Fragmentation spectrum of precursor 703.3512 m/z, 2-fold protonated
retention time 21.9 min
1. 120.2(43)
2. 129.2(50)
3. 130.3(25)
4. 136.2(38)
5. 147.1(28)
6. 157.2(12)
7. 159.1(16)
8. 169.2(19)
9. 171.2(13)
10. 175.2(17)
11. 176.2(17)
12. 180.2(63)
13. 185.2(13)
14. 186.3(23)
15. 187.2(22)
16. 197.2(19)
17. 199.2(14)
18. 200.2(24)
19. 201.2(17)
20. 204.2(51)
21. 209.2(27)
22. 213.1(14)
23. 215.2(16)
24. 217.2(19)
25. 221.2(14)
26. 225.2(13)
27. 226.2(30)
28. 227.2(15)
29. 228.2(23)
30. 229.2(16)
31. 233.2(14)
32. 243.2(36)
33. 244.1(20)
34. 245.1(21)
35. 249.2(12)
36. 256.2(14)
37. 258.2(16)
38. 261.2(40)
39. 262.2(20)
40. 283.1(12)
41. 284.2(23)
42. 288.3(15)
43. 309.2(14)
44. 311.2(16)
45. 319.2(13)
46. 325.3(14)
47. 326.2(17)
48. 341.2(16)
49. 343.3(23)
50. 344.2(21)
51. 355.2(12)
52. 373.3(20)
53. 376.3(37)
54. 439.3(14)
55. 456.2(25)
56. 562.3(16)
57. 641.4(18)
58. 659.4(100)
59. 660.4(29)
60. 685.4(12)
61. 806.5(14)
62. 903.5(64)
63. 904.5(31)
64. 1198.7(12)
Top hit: IM[Oxidation]NKPFPWGDGK (high, 99%)
Chemical formula: C65H96N16O17S
Calculated mass: 1404.6860 Da
Explained intensity: 42%
Bonds covered: 9 of 11
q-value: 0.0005
Neutral mass: 1404.688 Da
Order not shown by the fragments: I1-M2, N3-K4
Peak annotations: 120.2 imm F; 129.2 y1-18; 147.1 y1; 159.1 imm W; 186.3 y2-18; 204.2 y2; 233.2 a2; 243.2 b2-18; 261.2 b2; 319.2 y3; 376.3 y4; 562.3 y5; 641.4 y6-18; 659.4 y6; 660.4 y6 M+1; 806.5 y7; 903.5 y8; 904.5 y8 M+1

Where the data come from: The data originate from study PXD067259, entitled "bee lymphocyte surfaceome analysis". The biological material was derived from Apis mellifera. Hemolymph hemocytes pelleted, washed with EDTA-DPBS or EDTA-ABC, cell-surface shaving with trypsin 1 h at 37°C, supernatant further digested 16 h, Omix tip cleanup; nano LC (uPAC column) on Orbitrap Exploris 240, 60 min DDA shotgun. Sample details: material: hemocytes; extract: cell-surface tryptic shaving peptides. Protease for the digest: trypsin. The mass spectrometer used was Orbitrap Exploris 240, with HCD as the fragmentation method. MS2 resolution: low (0.5 m/z tolerance).